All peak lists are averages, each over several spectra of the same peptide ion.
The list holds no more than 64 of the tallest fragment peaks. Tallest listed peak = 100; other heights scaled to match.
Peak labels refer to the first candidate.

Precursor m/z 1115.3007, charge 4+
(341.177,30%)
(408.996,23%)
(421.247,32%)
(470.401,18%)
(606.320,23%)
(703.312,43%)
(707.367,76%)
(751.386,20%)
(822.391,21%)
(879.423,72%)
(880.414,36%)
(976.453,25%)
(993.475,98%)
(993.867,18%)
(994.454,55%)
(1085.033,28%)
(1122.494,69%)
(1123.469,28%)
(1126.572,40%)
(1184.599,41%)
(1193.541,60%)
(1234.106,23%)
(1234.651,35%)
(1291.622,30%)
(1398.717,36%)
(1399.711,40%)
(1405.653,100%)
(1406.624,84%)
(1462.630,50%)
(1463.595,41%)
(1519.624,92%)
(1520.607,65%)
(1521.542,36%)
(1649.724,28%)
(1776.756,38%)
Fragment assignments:
y3 +FVR 421.247
y5 +GQ 606.320
y6 +T 707.367
y7 +D 822.391
y8 +G 879.423
y9 +N 993.475
y10 +E 1122.494
y11 +A 1193.541
y13 +PD 1405.653
y13^2 703.312
y14 +G 1462.630
y15 +G 1519.624
y18 +GAE 1776.756
y38^3 1291.622
b13 1398.717
b23^2 1184.599
b24^2 +V 1234.106
y9-NH3 976.453
b4-H2O 341.177
b22-NH3^2 1126.572
y8 13C 880.414
b13 13C 1399.711
y15 13C 1520.607
Peptide call: TGTVINDKGWQVVKPGTVATDTVVNTGAEGGPDAENGDTGQFVR
Chance of being right: 90%
Explained intensity: 73%; Protein: Antigen 43 (flu, P39180); Species: Escherichia coli; Order not fixed by the main ion series: T1-N6, D7-V13, K14-V23, N25-T26, G27-E29, P32-D33, G40-Q41, F42-R44

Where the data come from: In terms of species, the sample is from Escherichia coli. Precursors were fragmented using HCD.